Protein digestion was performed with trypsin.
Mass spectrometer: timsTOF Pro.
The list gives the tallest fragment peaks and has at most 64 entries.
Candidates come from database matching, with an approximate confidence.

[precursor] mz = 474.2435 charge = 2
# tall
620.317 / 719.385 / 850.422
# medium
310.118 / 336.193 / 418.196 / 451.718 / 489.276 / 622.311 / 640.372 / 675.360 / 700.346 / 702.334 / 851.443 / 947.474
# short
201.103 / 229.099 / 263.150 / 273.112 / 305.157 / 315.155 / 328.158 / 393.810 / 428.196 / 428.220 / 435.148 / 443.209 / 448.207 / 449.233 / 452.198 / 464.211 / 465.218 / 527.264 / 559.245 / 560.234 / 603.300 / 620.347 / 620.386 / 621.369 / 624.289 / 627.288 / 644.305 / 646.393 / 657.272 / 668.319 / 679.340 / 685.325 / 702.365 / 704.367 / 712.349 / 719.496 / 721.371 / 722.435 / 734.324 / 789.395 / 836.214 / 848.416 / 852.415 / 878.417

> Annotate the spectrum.
m/z 489.28: y4
m/z 620.32: y5
m/z 719.39: y6
m/z 850.42: y7
m/z 229.10: b2
m/z 702.37: y6-NH3
m/z 657.27: b6-NH3
m/z 201.10: a2
m/z 947.47: parent

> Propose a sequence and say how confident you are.
PMVMNTVR [0.98]

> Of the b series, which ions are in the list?
b2.

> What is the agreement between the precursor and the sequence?
The deviation from the calculated m/z of 474.2437 is -0.4 ppm.

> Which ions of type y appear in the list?
y4, y5, y6 and y7.